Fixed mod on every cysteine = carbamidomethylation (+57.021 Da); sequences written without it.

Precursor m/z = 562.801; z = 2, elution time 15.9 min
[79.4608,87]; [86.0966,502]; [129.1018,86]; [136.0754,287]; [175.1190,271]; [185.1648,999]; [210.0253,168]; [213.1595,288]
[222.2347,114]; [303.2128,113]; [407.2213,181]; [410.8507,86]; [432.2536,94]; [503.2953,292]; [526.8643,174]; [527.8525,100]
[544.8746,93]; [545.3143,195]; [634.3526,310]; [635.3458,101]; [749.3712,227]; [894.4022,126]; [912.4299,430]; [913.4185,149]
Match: VLYDTTEKR
Confidence: almost certain
Modified residues: none; Bond coverage: 6 of 8; Protein's organism: Streptococcus pneumoniae; Precursor neutral mass: 1123.587 Da; Residues whose order the peaks leave open: V1-L2
Annotated peaks:
immonium L/I	86.0966
immonium Y	136.0754
y1	175.1190
a2	185.1648
b2	213.1595
y2	303.2128
y3	432.2536
y5	634.3526
y6	749.3712
y7	912.4299

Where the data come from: organism=Streptococcus pneumoniae TIGR4. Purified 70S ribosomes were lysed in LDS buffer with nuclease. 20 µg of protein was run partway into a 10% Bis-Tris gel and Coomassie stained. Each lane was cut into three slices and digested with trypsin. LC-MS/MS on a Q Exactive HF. Sample conditions: strain: TIGR4; material: purified 70S ribosome; genotype: wild type; extract: in-gel trypsin digest, three gel slices. Cleaved with trypsin. Spectra from Q Exactive HF.